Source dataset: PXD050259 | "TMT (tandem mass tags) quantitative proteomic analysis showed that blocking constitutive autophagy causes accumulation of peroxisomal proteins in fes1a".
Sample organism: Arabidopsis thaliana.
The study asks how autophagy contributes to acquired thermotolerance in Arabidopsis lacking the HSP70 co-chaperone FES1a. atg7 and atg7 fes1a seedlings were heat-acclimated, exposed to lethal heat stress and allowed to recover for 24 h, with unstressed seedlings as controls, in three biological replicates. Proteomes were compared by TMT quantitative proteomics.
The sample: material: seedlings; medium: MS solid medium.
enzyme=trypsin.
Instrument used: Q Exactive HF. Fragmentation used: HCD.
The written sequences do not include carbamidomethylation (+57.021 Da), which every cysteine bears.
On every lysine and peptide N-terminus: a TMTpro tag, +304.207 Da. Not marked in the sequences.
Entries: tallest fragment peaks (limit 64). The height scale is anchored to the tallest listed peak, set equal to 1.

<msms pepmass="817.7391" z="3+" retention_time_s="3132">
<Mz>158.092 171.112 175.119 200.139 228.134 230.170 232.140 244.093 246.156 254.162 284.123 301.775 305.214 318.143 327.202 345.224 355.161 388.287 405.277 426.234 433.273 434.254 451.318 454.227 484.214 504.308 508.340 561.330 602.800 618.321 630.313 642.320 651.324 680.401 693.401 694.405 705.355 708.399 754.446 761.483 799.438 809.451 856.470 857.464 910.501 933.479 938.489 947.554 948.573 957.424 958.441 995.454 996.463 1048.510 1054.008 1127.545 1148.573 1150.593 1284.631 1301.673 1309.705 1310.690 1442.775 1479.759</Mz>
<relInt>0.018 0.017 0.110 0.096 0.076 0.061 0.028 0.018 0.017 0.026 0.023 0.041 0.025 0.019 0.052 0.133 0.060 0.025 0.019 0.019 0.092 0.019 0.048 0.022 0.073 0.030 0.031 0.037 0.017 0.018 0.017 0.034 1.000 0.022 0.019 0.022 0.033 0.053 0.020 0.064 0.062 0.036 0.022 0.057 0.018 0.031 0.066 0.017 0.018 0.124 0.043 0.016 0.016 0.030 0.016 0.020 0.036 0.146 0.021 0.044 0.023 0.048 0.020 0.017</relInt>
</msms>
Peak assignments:
175.119,y1 +R
246.156,y2 +A
345.224,y3 +V
618.321,y6 +GTD
705.355,y7 +S
602.800,y11(2+)
651.324,y12(2+) +P
433.273,b1 +Q
504.308,b2 +A
561.330,b3 +G
708.399,b4 +F
809.451,b5 +T
938.489,b6 +E
1054.008,b17(2+)
158.092,y1-17
1284.631,y12-17
642.320,y12-18(2+)
405.277,a1
680.401,a4
910.501,a6
171.112,VA internal
254.162,PR internal
484.214,DPRD internal
305.214,whole tag
Leading candidate: QAGFTEPDPRDDLSGTDVAR (99%)
Mods: only the fixed ones; Monoisotopic mass: 2450.1998 Da; Precursor error: -1.8 ppm; Matched intensity: 55%; Backbone bonds with an ion: 13 of 19; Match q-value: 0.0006; Observed mass: 2450.195 Da